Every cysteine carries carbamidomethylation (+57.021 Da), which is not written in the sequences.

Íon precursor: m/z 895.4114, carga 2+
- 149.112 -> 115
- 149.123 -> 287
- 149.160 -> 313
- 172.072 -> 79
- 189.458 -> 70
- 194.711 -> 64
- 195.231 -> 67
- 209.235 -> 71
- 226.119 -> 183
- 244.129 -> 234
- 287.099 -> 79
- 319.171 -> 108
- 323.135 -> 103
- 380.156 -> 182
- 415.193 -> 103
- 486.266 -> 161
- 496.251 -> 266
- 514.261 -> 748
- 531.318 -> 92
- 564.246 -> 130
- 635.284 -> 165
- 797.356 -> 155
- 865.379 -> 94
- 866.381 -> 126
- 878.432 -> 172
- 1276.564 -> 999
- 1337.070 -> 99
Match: GNDKVPGAWTEACEQK [very likely]
Modifications: only the fixed ones; Molecular formula: C75H116N22O27S; Error: -1.0 ppm; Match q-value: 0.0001; Taxon: Homo sapiens
Interpreted peaks:
172.072 → b2
226.119 → int. PGA
244.129 → int. DK
287.099 → b3
415.193 → b4
486.266 → a5
496.251 → b5-H2O
514.261 → b5
564.246 → y4
635.284 → y5
865.379 → y7
1276.564 → y11

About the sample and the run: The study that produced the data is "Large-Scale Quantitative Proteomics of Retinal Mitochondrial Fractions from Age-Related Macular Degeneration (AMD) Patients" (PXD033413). The sample comes from Homo sapiens. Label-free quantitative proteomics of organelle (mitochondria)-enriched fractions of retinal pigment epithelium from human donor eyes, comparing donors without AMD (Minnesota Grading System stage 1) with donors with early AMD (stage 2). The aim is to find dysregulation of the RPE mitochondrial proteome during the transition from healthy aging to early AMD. Sample details: material: retinal pigment epithelium, organelle-enriched fraction; clinical group: early AMD (Minnesota Grading System stage 2). Peptides were generated by digestion with trypsin. Run on Orbitrap Fusion Lumos.